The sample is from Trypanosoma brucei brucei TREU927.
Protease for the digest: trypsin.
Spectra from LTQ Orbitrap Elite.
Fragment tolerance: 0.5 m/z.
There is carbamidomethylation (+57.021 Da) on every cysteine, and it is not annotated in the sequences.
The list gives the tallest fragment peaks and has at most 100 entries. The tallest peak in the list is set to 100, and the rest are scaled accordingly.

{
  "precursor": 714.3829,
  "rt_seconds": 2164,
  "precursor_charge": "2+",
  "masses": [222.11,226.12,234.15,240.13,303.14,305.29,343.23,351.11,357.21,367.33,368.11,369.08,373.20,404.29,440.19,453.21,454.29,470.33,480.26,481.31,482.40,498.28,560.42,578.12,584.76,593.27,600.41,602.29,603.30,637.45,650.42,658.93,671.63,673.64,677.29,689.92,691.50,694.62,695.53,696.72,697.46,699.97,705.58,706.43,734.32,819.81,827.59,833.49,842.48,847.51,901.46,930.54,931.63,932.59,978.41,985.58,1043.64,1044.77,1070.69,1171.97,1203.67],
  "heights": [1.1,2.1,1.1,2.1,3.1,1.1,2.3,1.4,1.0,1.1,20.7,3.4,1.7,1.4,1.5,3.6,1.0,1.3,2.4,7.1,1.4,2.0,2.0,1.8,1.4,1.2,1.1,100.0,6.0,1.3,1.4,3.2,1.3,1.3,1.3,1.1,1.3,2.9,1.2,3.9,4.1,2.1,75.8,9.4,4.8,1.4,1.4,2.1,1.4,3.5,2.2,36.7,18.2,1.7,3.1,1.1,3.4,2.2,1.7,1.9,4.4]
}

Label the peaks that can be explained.
y6 = 560.42; y8 = 833.49; y9 = 930.54; y10 = 1043.64; b2-NH3 = 240.13; b3-NH3 = 368.11; b4-H2O = 480.26; b4-NH3 = 481.31; p-H2O²⁺ = 705.58; b3-NH3 M+1 = 369.08; b4-NH3 M+1 = 482.40; y9 M+1 = 931.63; y10 M+1 = 1044.77

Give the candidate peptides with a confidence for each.
QQQLPSWGVVASK
Estimated confidence: 99%

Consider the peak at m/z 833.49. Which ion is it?
The ion y8 accounts for m/z 833.49: the last 8 residues (SWGVVASK), charge 1+.

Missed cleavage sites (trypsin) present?
None were missed.